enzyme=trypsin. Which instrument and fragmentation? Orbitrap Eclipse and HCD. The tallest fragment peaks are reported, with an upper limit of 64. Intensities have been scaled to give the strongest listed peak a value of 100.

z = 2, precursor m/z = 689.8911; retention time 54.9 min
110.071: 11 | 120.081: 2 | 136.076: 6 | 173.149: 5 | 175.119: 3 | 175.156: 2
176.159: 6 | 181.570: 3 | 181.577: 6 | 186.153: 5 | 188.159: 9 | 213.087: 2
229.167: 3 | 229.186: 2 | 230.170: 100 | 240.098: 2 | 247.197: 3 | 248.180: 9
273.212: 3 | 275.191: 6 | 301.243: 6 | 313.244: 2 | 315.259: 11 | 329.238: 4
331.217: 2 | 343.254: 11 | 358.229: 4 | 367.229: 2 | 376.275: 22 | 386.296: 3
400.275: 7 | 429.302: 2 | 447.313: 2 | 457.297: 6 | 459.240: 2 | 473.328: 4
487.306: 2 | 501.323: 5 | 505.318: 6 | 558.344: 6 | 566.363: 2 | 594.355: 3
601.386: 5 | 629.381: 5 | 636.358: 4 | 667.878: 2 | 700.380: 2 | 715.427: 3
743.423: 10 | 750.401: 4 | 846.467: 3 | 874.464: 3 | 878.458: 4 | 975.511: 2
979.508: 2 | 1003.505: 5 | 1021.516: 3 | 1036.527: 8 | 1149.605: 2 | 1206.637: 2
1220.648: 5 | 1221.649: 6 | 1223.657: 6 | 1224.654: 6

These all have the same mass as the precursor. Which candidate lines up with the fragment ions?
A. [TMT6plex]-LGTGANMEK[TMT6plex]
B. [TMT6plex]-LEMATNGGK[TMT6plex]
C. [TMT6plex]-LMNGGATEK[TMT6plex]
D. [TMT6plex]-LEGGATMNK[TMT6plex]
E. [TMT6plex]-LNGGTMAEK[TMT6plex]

Candidate A. Series b and y, matched ions: 15 for A, 4 for B, 6 for C, 4 for D and 7 for E.

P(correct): 99%
Fragment matches: 230.17 (cleaved tag), 315.26 (a1), 343.25 (b1), 376.28 (y1), 400.28 (b2), 473.33 (a3), 487.31 (y2-H2O), 501.32 (b3), 505.32 (y2), 558.34 (b4), 601.39 (a5), 629.38 (b5), 636.36 (y3), 715.43 (a6), 743.42 (b6), 750.40 (y4), 846.47 (a7), 874.46 (b7), 878.46 (y6), 975.51 (a8), 979.51 (y7), 1003.51 (b8), 1036.53 (y8)